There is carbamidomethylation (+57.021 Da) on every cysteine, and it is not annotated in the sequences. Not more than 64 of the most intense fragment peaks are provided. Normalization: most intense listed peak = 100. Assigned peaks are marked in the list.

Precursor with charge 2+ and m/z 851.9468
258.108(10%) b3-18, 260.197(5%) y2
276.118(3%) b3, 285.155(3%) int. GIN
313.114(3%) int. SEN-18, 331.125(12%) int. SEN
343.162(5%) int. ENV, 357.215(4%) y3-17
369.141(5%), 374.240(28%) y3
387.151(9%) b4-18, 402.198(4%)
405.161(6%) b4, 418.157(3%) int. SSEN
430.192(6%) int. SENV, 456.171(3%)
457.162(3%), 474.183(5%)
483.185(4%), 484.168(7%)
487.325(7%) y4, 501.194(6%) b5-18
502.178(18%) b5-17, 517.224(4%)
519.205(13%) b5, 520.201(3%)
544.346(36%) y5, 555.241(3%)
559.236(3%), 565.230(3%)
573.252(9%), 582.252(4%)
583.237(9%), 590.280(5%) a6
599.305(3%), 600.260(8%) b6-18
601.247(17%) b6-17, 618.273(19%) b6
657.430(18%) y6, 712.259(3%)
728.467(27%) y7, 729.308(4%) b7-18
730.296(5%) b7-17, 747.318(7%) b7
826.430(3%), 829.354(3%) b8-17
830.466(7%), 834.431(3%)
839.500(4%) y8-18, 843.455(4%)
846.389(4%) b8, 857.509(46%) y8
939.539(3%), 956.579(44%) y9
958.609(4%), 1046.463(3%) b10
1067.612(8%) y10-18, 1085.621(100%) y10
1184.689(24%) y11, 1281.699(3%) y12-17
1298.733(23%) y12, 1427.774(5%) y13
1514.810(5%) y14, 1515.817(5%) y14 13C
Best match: TSSENVEVEALGINLK (confidence 0.99)
Mods: none | Elemental formula: C72H123N19O28 | Precursor error: +0.3 ppm | Explained intensity: 85% | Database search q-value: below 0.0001 | Measured neutral mass: 1701.879 Da

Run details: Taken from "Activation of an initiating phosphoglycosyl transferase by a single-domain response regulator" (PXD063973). Sampled organism(s): Myxococcus xanthus DK 1622. Sample conditions: strain: DK1622 background; material: cells. Proteolysis was carried out with trypsin. These are HCD spectra acquired on Orbitrap Exploris 480.